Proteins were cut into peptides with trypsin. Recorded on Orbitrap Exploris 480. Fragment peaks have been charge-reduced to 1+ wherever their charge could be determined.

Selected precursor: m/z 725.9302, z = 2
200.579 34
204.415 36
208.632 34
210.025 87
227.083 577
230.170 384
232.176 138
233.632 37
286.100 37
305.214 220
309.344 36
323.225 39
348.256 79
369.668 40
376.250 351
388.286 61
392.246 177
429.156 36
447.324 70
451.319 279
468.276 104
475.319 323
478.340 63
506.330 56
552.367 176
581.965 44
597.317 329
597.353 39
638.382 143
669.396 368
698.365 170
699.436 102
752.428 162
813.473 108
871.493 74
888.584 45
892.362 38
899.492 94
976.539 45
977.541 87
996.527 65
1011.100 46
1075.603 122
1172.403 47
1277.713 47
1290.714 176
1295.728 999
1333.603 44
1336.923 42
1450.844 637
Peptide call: (tmtpro)-AVYNFTK(tmtpro)
Assignment confidence: near certain
Lower-ranked matches: none
Mods: a TMTpro tag on the N-terminus and a TMTpro tag on K7
Molecular formula: C56[13C]14H109N11[15N]4O17
Share of listed intensity explained: 40%
Cleavages seen: 6 of 6
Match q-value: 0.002
Explained peaks: cleaved tag = 305.214; a1 = 348.256; b1 = 376.250; a2 = 447.324; y1 = 451.319; b2 = 475.319; y2 = 552.367; b3 = 638.382; y3 = 699.436; b4 = 752.428; y4 = 813.473; a5 = 871.493; b5 = 899.492; y5 = 976.539; y6 = 1075.603; parent = 1450.844